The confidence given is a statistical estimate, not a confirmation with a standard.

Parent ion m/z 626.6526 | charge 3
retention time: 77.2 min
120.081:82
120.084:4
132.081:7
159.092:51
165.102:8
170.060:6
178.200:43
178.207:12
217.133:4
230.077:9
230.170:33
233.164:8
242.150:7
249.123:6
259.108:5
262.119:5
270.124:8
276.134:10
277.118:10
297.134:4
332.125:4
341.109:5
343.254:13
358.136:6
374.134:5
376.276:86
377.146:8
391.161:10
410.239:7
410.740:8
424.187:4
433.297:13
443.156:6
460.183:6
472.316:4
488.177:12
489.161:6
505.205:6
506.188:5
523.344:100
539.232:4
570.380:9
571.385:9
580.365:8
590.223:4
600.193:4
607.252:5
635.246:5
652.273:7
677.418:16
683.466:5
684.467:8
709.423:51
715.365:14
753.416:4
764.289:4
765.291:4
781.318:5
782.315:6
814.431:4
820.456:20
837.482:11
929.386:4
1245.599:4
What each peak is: y_2 (523.344), y_1 (376.276), imm(F) (120.081), y_3 (709.423), imm(W) (159.092), intact tag (230.170), y_4-NH3 (820.456), b_4-NH3 (488.177), y_4 (837.482), b_3 (391.161), int(FE) (277.118), b_2 (276.134), int(DN) (230.077), int(DNF) (377.146), b_5 (652.273), int(IQ) (242.150), int(QDN) (358.136), int(FE-CO) (249.123), b_4 (505.205), b_3-NH3 (374.134), b_5-NH3 (635.246), int(DNFE) (506.188), b_6 (781.318), int(NF) (262.119), b_2-NH3 (259.108), int(FEF) (424.187), b_6-NH3 (764.289)
Likeliest peptide: FQDNFEFIQWFK(+229.16) (0.99)
PTMs: a TMT 6/10/11-plex tag on K12; Formula: C90[13C]4H125N18[15N]O22; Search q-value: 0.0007; Neutral mass: 1876.936 Da; Residues the ladder does not order: F1-Q2, F7-I8

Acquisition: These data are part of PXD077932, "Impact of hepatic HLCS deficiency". In terms of species, the sample is from Mus musculus. The sample: run type: fraction series; material: liver; genotype: Hlcs floxed; time: 24 h fasted; tmt mix: eGFP-injected control and iCre-injected Hlcs liver knockout; fraction: 9. Protease for the digest: trypsin. Spectra were acquired by HCD fragmentation; the instrument was Orbitrap Fusion Lumos.